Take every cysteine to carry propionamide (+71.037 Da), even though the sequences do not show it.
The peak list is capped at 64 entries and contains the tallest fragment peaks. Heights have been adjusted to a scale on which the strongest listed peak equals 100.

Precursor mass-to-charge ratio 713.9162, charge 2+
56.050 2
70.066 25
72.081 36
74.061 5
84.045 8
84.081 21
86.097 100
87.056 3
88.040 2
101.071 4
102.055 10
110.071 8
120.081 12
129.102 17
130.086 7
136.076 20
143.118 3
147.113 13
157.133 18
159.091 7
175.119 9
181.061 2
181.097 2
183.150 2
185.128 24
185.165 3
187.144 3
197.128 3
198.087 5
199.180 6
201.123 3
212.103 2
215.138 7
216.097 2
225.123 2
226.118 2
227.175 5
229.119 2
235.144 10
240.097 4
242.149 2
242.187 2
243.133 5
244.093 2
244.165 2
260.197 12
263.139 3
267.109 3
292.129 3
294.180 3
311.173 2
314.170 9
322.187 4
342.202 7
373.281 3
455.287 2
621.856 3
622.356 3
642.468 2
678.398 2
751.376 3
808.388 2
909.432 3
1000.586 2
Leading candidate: ALELENDRLLLK
Probability correct: 0.99
Modified residues: none
Chemical formula: C63H111N17O20
Matched intensity: 52%
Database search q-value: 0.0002
Protein match: Lamin-B2 (LMNB2, Q03252)
Position in protein: 66-77
Observed mass: 1425.818 Da
Residues the ladder does not order: E5-D7, R8-L9
Labelled peaks:
m/z 84.05: imm E-H2O
m/z 84.08: imm K-NH3
m/z 86.10: imm L/I
m/z 87.06: imm N
m/z 88.04: imm D
m/z 102.06: imm E
m/z 129.10: y1-H2O
m/z 130.09: y1-NH3
m/z 147.11: y1
m/z 157.13: a2
m/z 185.13: b2
m/z 242.19: y2-H2O
m/z 260.20: y2
m/z 314.17: b3
m/z 373.28: y3
m/z 621.86: y10++
m/z 622.36: y10++ 13C
m/z 642.47: y5
m/z 678.40: y11++
m/z 1000.59: y8

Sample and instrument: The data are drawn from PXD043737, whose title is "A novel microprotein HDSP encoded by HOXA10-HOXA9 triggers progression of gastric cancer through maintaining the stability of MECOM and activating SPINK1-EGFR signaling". The biological source of the sample is Homo sapiens. Proteolysis was carried out with trypsin. Which instrument and fragmentation? Q Exactive HF and HCD.